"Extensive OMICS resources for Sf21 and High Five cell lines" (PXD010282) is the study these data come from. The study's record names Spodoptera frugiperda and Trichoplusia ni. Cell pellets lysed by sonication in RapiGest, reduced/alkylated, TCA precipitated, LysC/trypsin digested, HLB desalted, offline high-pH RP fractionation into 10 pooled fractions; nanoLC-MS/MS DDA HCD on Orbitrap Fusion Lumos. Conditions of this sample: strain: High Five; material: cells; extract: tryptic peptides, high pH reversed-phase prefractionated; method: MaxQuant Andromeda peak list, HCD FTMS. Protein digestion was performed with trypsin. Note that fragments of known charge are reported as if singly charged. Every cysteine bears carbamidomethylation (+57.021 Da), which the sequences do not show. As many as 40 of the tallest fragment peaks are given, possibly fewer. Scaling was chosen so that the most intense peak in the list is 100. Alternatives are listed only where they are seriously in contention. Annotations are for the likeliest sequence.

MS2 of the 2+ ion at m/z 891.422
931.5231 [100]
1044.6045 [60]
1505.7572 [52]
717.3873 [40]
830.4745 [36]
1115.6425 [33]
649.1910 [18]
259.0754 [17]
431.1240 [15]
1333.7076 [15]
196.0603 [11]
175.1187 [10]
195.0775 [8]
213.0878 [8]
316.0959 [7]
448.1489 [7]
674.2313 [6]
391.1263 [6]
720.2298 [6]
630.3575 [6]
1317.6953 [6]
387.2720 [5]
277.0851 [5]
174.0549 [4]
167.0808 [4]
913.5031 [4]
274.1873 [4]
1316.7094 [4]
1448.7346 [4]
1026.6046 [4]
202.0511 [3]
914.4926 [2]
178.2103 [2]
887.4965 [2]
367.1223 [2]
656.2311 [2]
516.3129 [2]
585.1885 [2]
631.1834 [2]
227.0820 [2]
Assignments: {"y1 +R": 175.1187, "y2 +V": 274.1873, "y3 +L": 387.2720, "y4 +E": 516.3129, "y5 +N": 630.3575, "y6 +S": 717.3873, "y7 +L": 830.4745, "y8 +T": 931.5231, "y9 +L": 1044.6045, "y10 +A": 1115.6425, "y11 +W[Dioxidation]": 1333.7076, "y12 +D": 1448.7346, "y13 +G": 1505.7572, "b2 +EM[Oxidation]": 277.0851, "y8-H2O": 913.5031, "y8-NH3": 914.4926, "b2-CH4SO": 213.0878, "b2-H2O": 259.0754, "b3-H2O": 316.0959, "b4-H2O": 431.1240, "b5-H2O": 649.1910, "b6-H2O": 720.2298, "internal GDW[Dioxidation]": 391.1263}
Peptide call: EM[Oxidation]GDW[Dioxidation]ALTLSNELVR [fairly confident]
Mods: oxidation on M2 and dioxidation on W5
Formula: C75H120N20O28S
Monoisotopic mass: 1780.8302 Da
Intensity explained: 87%
Backbone bonds with an ion: 13 of 14
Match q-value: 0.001
Organism: Trichoplusia ni
Neutral mass: 1780.829 Da